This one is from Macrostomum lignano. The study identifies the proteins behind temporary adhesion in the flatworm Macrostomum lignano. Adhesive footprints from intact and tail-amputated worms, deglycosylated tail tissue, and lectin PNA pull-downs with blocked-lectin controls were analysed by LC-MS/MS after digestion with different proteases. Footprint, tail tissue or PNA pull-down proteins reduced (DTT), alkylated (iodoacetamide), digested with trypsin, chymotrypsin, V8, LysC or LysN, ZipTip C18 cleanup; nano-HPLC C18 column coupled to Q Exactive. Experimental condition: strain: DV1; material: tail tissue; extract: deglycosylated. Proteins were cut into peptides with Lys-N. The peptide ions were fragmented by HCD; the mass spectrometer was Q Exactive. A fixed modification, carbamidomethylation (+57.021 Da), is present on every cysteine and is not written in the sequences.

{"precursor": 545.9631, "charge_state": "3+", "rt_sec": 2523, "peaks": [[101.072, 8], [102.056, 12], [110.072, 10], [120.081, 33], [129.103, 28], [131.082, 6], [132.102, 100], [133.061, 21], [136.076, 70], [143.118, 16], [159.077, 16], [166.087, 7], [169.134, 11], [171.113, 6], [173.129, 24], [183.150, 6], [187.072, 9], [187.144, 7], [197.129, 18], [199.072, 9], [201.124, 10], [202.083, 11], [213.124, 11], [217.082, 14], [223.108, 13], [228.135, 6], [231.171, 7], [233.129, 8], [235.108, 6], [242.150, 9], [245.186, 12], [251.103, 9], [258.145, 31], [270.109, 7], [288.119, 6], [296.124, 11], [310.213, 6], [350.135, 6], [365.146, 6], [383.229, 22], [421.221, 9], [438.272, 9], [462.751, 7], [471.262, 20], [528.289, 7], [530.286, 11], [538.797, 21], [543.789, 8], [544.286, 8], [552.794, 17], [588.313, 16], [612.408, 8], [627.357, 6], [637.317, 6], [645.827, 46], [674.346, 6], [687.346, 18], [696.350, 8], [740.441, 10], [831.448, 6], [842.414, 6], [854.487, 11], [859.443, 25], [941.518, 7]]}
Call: KQRDVLNSYADTLI, 0.99
PTMs: none; Formula: C71H118N20O24; Calculated mass: 1634.8628 Da; Precursor mass error: +2.9 ppm; Explained intensity: 54%; Cleavages seen: 10 of 13; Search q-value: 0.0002; Order not fixed by the main ion series: K1-D4
Interpreted peaks: y1 = 132.10; y2 = 245.19; b4 = 528.29; b5 = 627.36; b6 = 740.44; b7 = 854.49; b8 = 941.52; b8++ = 471.26; b9++ = 552.79; b10++ = 588.31; b11++ = 645.83; b12++ = 696.35; b8-NH3++ = 462.75; b9-H2O++ = 543.79; b9-NH3++ = 544.29; b11-NH3++ = 637.32; b12-H2O++ = 687.35; int AD-CO = 159.08; int AD = 187.07; int DT-H2O = 199.07; int NS = 202.08; int DT = 217.08; int SY-CO = 223.11; int LN = 228.14; int YA = 235.11; int SY = 251.10; int ADT-H2O = 270.11; int ADT = 288.12; int YAD = 350.14; int NSY = 365.15; immonium Q = 101.07; immonium Y = 136.08